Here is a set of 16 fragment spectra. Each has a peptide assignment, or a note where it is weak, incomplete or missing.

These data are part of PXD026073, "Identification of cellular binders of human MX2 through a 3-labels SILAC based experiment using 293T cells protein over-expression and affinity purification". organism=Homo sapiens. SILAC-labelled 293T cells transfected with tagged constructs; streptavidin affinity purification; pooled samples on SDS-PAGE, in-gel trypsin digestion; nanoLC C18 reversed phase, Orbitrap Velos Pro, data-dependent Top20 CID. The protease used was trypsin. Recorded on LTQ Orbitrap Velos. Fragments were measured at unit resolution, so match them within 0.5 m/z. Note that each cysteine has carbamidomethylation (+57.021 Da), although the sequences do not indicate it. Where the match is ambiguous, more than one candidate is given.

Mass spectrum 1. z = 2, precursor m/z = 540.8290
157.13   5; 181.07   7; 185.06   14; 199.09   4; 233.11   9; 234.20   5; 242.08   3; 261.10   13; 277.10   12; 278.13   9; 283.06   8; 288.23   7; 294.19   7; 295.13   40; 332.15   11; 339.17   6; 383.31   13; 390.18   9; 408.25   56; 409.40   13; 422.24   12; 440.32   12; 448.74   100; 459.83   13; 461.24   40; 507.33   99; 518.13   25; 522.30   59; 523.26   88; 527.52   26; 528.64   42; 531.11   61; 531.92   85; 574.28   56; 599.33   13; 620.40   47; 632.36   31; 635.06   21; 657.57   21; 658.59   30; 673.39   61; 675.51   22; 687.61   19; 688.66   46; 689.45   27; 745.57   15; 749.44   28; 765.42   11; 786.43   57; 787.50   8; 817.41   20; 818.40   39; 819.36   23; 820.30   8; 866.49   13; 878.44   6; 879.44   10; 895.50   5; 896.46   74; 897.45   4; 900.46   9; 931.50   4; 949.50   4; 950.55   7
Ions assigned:
  181.07 y1+
  295.13 y2+
  408.25 y3+
  507.33 y4+
  620.40 y5+
  749.44 y6+
  896.46 y7+
  448.74 y7++
  185.06 b2+
  332.15 b3+
  461.24 b4+
  574.28 b5+
  673.39 b6+
  786.43 b7+
  900.46 b8+
  277.10 y2-H2O+
  390.18 y3-H2O+
  878.44 y7-H2O+
  879.44 y7-NH3+
  157.13 a2+
  531.92 precursor-H2O++
  409.40 y3+ 13C
  787.50 b7+ 13C
  897.45 y7+ 13C
Top candidate: AIFEIVLNR[Label:13C(6)]
Reliability: 99%
Competing matches: none in contention

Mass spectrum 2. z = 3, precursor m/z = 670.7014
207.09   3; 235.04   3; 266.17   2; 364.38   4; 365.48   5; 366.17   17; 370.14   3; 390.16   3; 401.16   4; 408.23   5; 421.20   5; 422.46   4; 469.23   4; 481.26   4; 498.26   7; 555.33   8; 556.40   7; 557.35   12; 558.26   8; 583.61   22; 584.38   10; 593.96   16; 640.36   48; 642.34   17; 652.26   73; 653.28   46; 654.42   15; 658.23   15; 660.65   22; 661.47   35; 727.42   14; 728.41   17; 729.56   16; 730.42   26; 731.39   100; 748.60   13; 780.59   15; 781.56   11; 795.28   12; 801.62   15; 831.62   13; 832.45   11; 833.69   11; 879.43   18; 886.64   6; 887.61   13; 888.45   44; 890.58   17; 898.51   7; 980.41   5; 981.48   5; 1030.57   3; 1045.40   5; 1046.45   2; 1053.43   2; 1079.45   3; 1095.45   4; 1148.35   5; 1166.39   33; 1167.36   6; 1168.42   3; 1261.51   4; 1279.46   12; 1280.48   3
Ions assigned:
  408.23 y3+
  731.39 y6+
  366.17 y6++
  1030.57 y9+
  730.42 y13++
  795.28 y14++
  888.45 y15++
  235.04 b2+
  421.20 b3+
  879.43 b7+
  980.41 b8+
  1095.45 b9+
  1166.39 b10+
  583.61 b10++
  1279.46 b11+
  640.36 b11++
  390.16 y3-H2O+
  898.51 y8-NH3+
  557.35 y10-H2O++
  1261.51 b11-H2O+
  207.09 a2+
  1167.36 b10+ 13C
  1280.48 b11+ 13C
Top candidate: SFWMTLLTDALPLLEQK[Label:2H(4)]
Reliability: 99%
Competing matches: none in contention

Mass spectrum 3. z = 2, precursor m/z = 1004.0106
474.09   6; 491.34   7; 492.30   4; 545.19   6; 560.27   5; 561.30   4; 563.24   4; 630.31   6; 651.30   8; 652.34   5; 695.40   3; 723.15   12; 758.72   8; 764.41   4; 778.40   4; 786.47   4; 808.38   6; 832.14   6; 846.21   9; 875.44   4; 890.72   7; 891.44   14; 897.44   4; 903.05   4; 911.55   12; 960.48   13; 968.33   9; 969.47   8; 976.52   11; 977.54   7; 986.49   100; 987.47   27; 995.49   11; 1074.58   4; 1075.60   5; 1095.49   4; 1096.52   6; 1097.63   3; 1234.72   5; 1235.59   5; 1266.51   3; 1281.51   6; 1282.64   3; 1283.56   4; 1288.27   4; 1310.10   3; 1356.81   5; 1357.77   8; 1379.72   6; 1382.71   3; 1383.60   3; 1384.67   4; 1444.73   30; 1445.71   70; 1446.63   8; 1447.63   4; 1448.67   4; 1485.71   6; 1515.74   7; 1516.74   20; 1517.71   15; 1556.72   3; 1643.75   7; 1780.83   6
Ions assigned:
  491.34 y4+
  651.30 y5+
  764.41 y6+
  960.48 y8+
  1074.58 y9+
  1234.72 y10+
  1444.73 y12+
  723.15 y12++
  1515.74 y13+
  563.24 b6+
  1356.81 b13+
  1516.74 b14+
  545.19 b6-H2O+
  1235.59 y10+ 13C
  1517.71 b14+ 13C
Top candidate: SVSAFAPICNPVLCPWGK[Label:2H(4)]
Reliability: 99%
Competing matches: none in contention

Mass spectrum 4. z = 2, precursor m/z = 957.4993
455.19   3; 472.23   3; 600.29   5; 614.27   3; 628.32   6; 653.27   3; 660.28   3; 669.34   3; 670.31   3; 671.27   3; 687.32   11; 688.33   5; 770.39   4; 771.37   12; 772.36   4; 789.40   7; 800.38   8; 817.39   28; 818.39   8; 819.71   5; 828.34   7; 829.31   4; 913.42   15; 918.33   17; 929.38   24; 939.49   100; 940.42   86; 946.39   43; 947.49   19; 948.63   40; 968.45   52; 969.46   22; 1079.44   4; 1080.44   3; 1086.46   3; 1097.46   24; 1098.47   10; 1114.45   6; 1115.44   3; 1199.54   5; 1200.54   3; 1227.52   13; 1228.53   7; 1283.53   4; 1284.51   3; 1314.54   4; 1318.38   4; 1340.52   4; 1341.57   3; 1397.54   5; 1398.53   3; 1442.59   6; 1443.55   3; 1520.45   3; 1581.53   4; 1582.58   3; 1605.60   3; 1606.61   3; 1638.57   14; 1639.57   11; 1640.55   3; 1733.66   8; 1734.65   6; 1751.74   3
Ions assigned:
  472.23 y3+
  600.29 y4+
  687.32 y5+
  800.38 y6+
  968.45 y8+
  1097.46 y9+
  1283.53 y11+
  1340.52 y12+
  1397.54 y13+
  1638.57 y16+
  688.33 b8+
  817.39 b9+
  946.39 b10+
  1114.45 b12+
  1227.52 b13+
  1314.54 b14+
  1442.59 b15+
  1605.60 b16+
  1733.66 b17+
  455.19 y3-NH3+
  669.34 y5-H2O+
  1079.44 y9-H2O+
  614.27 b7-NH3+
  671.27 b8-NH3+
  929.38 b10-NH3+
  660.28 a8+
  789.40 a9+
  918.33 a10+
  1086.46 a12+
  1199.54 a13+
  948.63 precursor-H2O++
  818.39 b9+ 13C
  947.49 b10+ 13C
  969.46 y8+ 13C
  1098.47 y9+ 13C
  1115.44 b12+ 13C
  1228.53 b13+ 13C
  1284.51 y11+ 13C
  1341.57 y12+ 13C
  1398.53 y13+ 13C
  1443.55 b15+ 13C
  1606.61 b16+ 13C
  1639.57 y16+ 13C
  1734.65 b17+ 13C
Top candidate: LR[Label:13C(6)]GPSGGGEEPALSQYQR[Label:13C(6)]
Reliability: 99%
Competing matches: none in contention

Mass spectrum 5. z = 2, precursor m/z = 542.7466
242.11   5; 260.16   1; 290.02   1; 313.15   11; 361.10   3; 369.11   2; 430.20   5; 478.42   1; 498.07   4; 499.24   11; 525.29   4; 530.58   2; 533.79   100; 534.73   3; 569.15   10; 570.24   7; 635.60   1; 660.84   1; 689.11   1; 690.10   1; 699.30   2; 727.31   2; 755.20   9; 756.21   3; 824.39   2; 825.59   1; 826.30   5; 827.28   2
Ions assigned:
  242.11 y2+
  313.15 y3+
  499.24 y4+
  430.20 y7++
  369.11 b3-NH3+
  498.07 b4-NH3+
  569.15 b5-NH3+
  755.20 b6-NH3+
  826.30 b7-NH3+
  533.79 precursor-H2O++
  756.21 b6-NH3+ 13C
  827.28 b7-NH3+ 13C
Top candidate: QPCEAWAGR[Label:13C(6)15N(4)]
Reliability: 99%
Competing matches: none in contention

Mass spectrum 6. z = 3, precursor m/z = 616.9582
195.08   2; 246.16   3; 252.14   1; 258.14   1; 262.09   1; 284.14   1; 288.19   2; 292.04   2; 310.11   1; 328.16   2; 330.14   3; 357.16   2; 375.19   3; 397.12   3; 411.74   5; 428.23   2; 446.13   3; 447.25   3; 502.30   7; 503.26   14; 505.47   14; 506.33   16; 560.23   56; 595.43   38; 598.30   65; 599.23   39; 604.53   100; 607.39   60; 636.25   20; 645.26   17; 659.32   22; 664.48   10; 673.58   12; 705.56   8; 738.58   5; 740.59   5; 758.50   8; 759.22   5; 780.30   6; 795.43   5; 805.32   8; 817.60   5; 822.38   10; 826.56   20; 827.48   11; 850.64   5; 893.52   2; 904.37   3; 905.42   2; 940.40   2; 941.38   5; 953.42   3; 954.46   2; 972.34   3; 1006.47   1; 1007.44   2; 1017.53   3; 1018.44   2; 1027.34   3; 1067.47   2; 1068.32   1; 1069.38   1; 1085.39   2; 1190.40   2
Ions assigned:
  446.13 y3+
  503.26 y4+
  673.58 y11++
  375.19 b3+
  759.22 b6+
  780.30 b13++
  428.23 y3-H2O+
  664.48 y11-H2O++
  357.16 b3-H2O+
Top candidate: [Delta:H(2)C(2)]-NSFEVRVCACPGRDR
Reliability: 30%
Competing matches: none in contention

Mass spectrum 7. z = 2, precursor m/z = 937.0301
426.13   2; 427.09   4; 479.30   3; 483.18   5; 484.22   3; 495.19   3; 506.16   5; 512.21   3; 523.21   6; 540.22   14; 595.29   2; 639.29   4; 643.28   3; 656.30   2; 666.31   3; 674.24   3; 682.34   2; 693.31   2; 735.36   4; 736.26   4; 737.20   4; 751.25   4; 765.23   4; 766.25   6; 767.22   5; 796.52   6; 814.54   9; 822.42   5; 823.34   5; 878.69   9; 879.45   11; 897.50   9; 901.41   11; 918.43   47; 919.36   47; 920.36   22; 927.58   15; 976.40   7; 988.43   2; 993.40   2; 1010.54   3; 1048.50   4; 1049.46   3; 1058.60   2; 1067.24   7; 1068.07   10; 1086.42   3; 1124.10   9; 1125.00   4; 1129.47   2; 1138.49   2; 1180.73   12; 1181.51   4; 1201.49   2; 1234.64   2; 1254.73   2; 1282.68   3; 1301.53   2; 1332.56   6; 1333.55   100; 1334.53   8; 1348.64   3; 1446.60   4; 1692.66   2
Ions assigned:
  735.36 y5+
  976.40 y7+
  1333.55 y10+
  1446.60 y11+
  427.09 b4+
  540.22 b5+
  897.50 b8+
  1010.54 b9+
  1138.49 b10+
  1301.53 b11+
  1692.66 b14+
  523.21 b5-NH3+
  766.25 b7-H2O+
  879.45 b8-H2O+
  993.40 b9-NH3+
  512.21 a5+
  927.58 precursor-H2O++
  1334.53 y10+ 13C
Top candidate: LANQIPFIIQYFMLR[Label:13C(6)]
Reliability: 99%
Competing matches: none in contention

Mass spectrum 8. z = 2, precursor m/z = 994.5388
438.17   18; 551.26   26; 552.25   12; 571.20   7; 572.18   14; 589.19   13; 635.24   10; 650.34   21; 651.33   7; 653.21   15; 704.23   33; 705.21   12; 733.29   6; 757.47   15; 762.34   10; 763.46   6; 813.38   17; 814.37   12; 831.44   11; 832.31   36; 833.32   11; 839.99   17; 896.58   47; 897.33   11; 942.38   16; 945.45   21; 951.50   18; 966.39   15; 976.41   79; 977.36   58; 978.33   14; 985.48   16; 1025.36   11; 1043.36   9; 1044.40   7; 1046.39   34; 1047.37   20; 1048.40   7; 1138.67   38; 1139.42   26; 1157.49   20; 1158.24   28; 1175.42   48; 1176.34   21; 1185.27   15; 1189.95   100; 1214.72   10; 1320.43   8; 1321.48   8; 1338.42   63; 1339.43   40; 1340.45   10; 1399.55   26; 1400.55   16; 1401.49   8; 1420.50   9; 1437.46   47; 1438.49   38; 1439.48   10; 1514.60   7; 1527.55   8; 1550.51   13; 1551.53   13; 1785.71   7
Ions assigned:
  589.19 y5+
  704.23 y6+
  832.31 y7+
  945.45 y8+
  1046.39 y9+
  1175.42 y10+
  1338.42 y11+
  1437.46 y12+
  839.99 y14++
  896.58 y15++
  438.17 b4+
  551.26 b5+
  650.34 b6+
  813.38 b7+
  942.38 b8+
  1043.36 b9+
  1399.55 b12+
  1527.55 b13+
  571.20 y5-H2O+
  572.18 y5-NH3+
  1157.49 y10-H2O+
  1420.50 y12-NH3+
  985.48 precursor-H2O++
  552.25 b5+ 13C
  651.33 b6+ 13C
  705.21 y6+ 13C
  833.32 y7+ 13C
  1044.40 b9+ 13C
  1047.37 y9+ 13C
  1176.34 y10+ 13C
  1339.43 y11+ 13C
  1400.55 b12+ 13C
  1438.49 y12+ 13C
Top candidate: PVIQIVYETLKDQQEGK
Reliability: 99%
Competing matches: none in contention

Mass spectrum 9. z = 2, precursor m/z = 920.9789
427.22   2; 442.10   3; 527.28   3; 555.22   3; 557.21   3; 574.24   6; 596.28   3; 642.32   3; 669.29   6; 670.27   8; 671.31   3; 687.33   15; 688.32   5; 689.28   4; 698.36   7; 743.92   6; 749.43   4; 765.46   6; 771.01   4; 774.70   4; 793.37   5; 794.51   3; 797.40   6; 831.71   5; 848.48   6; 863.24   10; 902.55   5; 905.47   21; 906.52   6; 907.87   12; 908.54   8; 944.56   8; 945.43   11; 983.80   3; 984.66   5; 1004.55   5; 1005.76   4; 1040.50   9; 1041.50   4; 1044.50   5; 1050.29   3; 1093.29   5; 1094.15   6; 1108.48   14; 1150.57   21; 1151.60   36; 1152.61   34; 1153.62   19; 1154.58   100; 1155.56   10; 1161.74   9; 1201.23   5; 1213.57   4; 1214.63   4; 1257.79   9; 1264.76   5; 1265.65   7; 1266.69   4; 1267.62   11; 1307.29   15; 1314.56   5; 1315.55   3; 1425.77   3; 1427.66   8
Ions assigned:
  427.22 y3+
  698.36 y6+
  797.40 y7+
  944.56 y8+
  1154.58 y10+
  1267.62 y11+
  1427.66 y12+
  574.24 b5+
  687.33 b6+
  1044.50 b9+
  1040.50 y9-NH3+
  557.21 b5-NH3+
  669.29 b6-H2O+
  670.27 b6-NH3+
  671.31 b6-NH3+ 13C
  688.32 b6+ 13C
  1041.50 y9-NH3+ 13C
  1155.56 y10+ 13C
Top candidate: GIDQCIPLFVEAALER[Label:13C(6)15N(4)]
Reliability: 90%
Competing matches: none in contention

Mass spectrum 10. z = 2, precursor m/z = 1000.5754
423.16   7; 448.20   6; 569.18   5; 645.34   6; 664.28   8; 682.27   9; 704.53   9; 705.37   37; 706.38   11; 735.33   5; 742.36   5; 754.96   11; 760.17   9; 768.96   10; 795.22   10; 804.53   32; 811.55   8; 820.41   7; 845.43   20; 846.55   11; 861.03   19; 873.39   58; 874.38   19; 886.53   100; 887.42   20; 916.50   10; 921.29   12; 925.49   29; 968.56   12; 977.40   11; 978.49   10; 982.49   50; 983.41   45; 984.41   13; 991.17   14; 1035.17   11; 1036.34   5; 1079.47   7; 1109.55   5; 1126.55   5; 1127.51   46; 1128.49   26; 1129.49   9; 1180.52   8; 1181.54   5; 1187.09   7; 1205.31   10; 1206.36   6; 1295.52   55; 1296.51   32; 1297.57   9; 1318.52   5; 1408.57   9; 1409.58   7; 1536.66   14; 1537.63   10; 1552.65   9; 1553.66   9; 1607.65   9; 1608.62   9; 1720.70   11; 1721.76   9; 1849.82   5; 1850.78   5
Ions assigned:
  705.37 y6+
  820.41 y7+
  1127.51 y10+
  664.28 y12++
  1552.65 y15+
  886.53 y17++
  448.20 b4+
  760.17 b8+
  873.39 b9+
  1180.52 b12+
  1295.52 b13+
  1408.57 b14+
  1536.66 b15+
  768.96 b15++
  1607.65 b16+
  804.53 b16++
  1720.70 b17+
  861.03 b17++
  1849.82 b18+
  925.49 b18++
  1109.55 y10-H2O+
  742.36 b8-H2O+
  645.34 a7+
  706.38 y6+ 13C
  874.38 b9+ 13C
  1128.49 y10+ 13C
  1181.54 b12+ 13C
  1296.51 b13+ 13C
  1409.58 b14+ 13C
  1537.63 b15+ 13C
  1553.66 y15+ 13C
  1608.62 b16+ 13C
  1721.76 b17+ 13C
  1850.78 b18+ 13C
Top candidate: VEGR[Label:13C(6)]PGASLPPLDLQALEK[Label:2H(4)]
Reliability: 99%
Competing matches: none in contention

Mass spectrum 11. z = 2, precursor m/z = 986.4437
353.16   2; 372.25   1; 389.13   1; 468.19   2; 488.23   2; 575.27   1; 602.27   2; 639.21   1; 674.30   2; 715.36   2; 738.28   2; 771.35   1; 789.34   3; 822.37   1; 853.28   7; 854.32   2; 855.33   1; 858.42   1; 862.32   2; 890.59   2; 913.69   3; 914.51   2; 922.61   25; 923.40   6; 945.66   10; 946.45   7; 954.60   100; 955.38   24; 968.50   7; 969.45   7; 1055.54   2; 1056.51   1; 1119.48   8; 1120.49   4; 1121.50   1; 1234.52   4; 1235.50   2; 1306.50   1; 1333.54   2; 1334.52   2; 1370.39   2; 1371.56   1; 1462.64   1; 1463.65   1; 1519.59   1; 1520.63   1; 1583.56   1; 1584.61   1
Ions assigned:
  389.13 y3+
  488.23 y4+
  602.27 y5+
  715.36 y6+
  1119.48 y9+
  1234.52 y10+
  1333.54 y11+
  639.21 b5+
  738.28 b6+
  853.28 b7+
  854.32 b7+ 13C
  1120.49 y9+ 13C
  1235.50 y10+ 13C
  1334.52 y11+ 13C
Top candidate: M[Dioxidation]SMKEVDEQM[Oxidation]LNVQNK
Reliability: 20%
Competing matches: MSM[Dioxidation]KEVDEQM[Oxidation]LNVQNK, 20%
The peaks do not settle the modification site.

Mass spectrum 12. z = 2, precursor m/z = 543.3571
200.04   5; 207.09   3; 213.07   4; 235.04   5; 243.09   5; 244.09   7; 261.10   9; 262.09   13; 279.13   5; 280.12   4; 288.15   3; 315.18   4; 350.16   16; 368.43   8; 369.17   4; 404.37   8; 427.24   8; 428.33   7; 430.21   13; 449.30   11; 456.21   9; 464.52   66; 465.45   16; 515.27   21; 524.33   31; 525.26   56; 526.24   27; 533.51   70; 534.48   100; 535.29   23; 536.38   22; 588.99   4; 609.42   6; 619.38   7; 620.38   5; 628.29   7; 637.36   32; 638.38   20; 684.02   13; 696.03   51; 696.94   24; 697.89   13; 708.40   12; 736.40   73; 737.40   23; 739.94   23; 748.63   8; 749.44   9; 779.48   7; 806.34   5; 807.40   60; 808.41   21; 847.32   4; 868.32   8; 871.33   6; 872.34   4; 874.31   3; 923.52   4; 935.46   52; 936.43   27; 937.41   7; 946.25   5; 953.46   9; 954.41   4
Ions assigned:
  279.13 y2+
  350.16 y3+
  449.30 y4+
  923.52 y8+
  524.33 b4+
  637.36 b5+
  736.40 b6+
  807.40 b7+
  404.37 b7++
  935.46 b8+
  261.10 y2-H2O+
  262.09 y2-NH3+
  619.38 b5-H2O+
  609.42 a5+
  708.40 a6+
  779.48 a7+
  534.48 precursor-H2O++
  737.40 b6+ 13C
  808.41 b7+ 13C
  936.43 b8+ 13C
Top candidate: R[Label:13C(6)]LTFLVAQK[Label:2H(4)]
Reliability: 99%
Competing matches: none in contention

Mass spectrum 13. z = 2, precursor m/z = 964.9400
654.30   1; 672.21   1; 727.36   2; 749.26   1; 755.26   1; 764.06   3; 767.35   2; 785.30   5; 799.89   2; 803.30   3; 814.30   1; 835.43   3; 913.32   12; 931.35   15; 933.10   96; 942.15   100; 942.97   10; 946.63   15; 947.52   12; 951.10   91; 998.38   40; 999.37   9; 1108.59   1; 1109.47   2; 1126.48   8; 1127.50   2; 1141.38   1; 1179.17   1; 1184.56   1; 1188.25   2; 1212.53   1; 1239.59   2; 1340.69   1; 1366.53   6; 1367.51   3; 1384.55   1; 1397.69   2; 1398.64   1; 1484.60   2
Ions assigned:
  814.30 y9+
  998.38 y11+
  1126.48 y12+
  1239.59 y13+
  1397.69 y15+
  835.43 y19++
  803.30 b10+
  931.35 b11+
  785.30 b10-H2O+
  913.32 b11-H2O+
  999.37 y11+ 13C
  1127.50 y12+ 13C
  1398.64 y15+ 13C
Top candidate: DGSGGASGTLQPSSGGGSSNSR[Label:13C(6)]
Reliability: 90%
Competing matches: none in contention

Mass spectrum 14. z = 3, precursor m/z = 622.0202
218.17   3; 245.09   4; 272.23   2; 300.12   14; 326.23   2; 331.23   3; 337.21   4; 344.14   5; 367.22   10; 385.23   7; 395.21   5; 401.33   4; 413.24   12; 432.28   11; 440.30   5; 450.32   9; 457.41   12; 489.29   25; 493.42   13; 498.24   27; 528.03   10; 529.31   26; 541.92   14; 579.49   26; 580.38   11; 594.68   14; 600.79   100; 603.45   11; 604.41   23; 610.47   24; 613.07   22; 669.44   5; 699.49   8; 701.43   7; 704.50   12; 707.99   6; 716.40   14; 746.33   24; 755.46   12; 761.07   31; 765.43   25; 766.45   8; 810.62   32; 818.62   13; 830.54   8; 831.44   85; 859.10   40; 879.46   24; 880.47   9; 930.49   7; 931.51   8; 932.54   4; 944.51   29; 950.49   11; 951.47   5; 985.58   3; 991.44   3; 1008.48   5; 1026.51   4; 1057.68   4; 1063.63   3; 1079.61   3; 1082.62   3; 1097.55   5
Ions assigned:
  337.21 y3+
  450.32 y4+
  579.49 y5+
  765.43 y6+
  879.46 y7+
  950.49 y8+
  1063.63 y9+
  704.50 y12++
  761.07 y13++
  810.62 y14++
  859.10 y15++
  245.09 b2+
  344.14 b3+
  401.33 b7++
  985.58 b9+
  493.42 b9++
  707.99 b12++
  432.28 y4-H2O+
  326.23 b3-H2O+
  669.44 b6-NH3+
  1082.62 b10-NH3+
  755.46 b13-H2O++
  580.38 y5+ 13C
  766.45 y6+ 13C
  880.47 y7+ 13C
  951.47 y8+ 13C
Top candidate: M[Oxidation]PVIK[Label:2H(4)]PDIANWELSVK[Label:2H(4)]
Reliability: 99%
Competing matches: none in contention

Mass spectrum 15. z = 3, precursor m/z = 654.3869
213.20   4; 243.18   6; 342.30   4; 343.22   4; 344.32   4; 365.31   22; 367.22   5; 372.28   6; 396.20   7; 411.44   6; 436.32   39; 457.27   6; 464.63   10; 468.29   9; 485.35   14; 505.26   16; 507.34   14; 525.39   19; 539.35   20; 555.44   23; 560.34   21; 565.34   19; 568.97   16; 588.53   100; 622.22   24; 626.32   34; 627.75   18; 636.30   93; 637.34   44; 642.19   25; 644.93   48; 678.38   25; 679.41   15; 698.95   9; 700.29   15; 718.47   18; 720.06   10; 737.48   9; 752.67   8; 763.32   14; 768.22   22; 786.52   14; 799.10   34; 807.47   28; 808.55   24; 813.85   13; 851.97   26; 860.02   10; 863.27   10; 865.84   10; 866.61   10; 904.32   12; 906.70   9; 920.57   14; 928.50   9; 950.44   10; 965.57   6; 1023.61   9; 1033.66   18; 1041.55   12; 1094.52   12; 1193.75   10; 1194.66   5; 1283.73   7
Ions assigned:
  365.31 y3+
  436.32 y4+
  565.34 y5+
  678.38 y6+
  807.47 y7+
  920.57 y8+
  1033.66 y9+
  786.52 y14++
  860.02 y15++
  243.18 b2+
  718.47 b6+
  928.50 b8+
  1041.55 b9+
  1283.73 b11+
  698.95 b12++
  763.32 b13++
  799.10 b14++
  904.32 b16++
  372.28 b3-H2O+
  485.35 b4-H2O+
  700.29 b6-H2O+
  1023.61 b9-H2O+
  568.97 b10-H2O++
Top candidate: EIFLSQPILLELEAPLK[Label:13C(6)15N(2)]
Reliability: 99%
Competing matches: none in contention

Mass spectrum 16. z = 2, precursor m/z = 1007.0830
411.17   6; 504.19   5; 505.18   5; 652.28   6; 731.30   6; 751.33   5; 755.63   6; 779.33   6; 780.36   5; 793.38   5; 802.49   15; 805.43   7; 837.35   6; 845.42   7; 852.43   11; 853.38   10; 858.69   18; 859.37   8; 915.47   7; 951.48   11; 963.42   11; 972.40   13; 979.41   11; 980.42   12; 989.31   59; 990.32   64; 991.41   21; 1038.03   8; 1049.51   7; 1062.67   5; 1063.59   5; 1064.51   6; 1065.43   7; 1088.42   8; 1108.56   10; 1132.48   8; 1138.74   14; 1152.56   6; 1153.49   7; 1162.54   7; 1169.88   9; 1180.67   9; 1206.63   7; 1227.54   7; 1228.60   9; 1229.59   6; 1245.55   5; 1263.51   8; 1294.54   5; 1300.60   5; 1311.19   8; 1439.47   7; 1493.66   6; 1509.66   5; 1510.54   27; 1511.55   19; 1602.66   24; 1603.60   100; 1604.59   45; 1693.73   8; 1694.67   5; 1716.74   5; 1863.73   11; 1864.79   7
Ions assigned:
  652.28 y6+
  751.33 y7+
  852.43 y8+
  951.48 y9+
  1064.51 y10+
  1227.54 y11+
  1602.66 y14+
  858.69 y15++
  411.17 b4+
  1062.67 b9+
  504.19 y5-NH3+
Top candidate: ALLLPDYYLVTVMLSGIK[Label:2H(4)]
Reliability: 65%
Competing matches: none in contention